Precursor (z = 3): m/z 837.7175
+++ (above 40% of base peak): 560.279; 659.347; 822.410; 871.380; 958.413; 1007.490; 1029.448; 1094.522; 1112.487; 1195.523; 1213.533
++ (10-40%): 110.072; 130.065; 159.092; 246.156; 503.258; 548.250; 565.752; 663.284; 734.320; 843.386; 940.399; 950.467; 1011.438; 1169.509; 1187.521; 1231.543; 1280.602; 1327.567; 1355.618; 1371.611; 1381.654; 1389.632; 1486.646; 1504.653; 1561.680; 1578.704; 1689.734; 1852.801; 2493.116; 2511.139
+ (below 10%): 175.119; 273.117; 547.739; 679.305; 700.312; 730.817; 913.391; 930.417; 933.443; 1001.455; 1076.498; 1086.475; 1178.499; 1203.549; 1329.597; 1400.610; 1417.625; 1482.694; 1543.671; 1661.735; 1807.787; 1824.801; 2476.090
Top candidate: NNYRNAHSATTWSGQYVGGAEAR with an M+1 precursor
Match probability: 90%
Modified residues: none
Theoretical neutral mass: 2509.1483 Da
Measured neutral mass: 2510.131 Da (M+1 peak)
Annotation:
| m/z | ion |
|---|---|
| 110.072 | imm H |
| 159.092 | imm W |
| 175.119 | y1 |
| 246.156 | y2 |
| 273.117 | internal SGQ |
| 503.258 | y5 |
| 560.279 | y6 |
| 659.347 | y7 |
| 700.312 | b12-NH3^2+ |
| 822.410 | y8 |
| 933.443 | y9-NH3 |
| 940.399 | b8-NH3 |
| 950.467 | y9 |
| 1007.490 | y10 |
| 1011.438 | b9-NH3 |
| 1094.522 | y11 |
| 1112.487 | b10-NH3 |
| 1213.533 | b11-NH3 |
| 1280.602 | y12 |
| 1381.654 | y13 |
| 1482.694 | y14 |
| 1486.646 | b13-NH3 |
| 1543.671 | b14-NH3 |

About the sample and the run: Sample organism: Trypanosoma brucei. Recorded for this sample: material: cells; time: bloodstream form. Digestion protease: trypsin. The experiment used Q Exactive as its mass spectrometer. Note that fragments of known charge are reported as if singly charged.